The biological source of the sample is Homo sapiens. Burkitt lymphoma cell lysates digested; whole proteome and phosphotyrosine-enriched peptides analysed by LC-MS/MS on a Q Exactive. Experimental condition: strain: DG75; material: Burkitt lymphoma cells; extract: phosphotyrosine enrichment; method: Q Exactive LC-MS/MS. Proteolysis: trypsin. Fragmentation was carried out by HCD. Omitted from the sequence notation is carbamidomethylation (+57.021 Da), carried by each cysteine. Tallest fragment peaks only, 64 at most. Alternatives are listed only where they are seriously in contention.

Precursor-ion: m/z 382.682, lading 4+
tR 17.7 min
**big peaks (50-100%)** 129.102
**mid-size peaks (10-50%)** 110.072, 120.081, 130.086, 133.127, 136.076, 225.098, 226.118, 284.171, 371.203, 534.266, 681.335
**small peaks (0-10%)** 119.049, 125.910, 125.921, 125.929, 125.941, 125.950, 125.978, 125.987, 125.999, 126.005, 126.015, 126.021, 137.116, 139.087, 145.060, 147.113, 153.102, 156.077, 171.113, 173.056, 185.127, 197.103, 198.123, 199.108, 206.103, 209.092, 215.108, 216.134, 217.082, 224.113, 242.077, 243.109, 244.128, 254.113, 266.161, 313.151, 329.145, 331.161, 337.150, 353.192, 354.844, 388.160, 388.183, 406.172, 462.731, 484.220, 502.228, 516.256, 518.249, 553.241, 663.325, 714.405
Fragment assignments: 147.113 is y_1 +K | 284.171 is y_2 +H | 371.203 is y_3 +S | 534.266 is y_4 +Y | 681.335 is y_5 +F | 462.731 is y_7^2+ +DK | 216.134 is b_2 +SK | 331.161 is b_3 +D | 388.183 is b_4 +G | 129.102 is y_1-H2O | 130.086 is y_1-NH3 | 266.161 is y_2-H2O | 353.192 is y_3-H2O | 516.256 is y_4-H2O | 663.325 is y_5-H2O | 518.249 is y_8-H2O^2+ | 198.123 is b_2-H2O | 199.108 is b_2-NH3 | 313.151 is b_3-H2O | 145.060 is internal GS | 173.056 is internal DG | 197.103 is internal SH-CO | 217.082 is internal SE | 225.098 is internal SH | 244.128 is internal KD | 388.160 is internal YSH | 110.072 is imm H | 120.081 is imm F | 136.076 is imm Y
Interpretation: SKDGSEDKFYSHK
Confidence in the match: secure
Chemical formula: C66H98N18O24
Calculated monoisotopic mass: 1526.7001 Da
Intensity explained: 70%
Species: Homo sapiens
Observed mass: 1526.699 Da
Order not fixed by the main ion series: S1-K2, S5-E6, D7-K8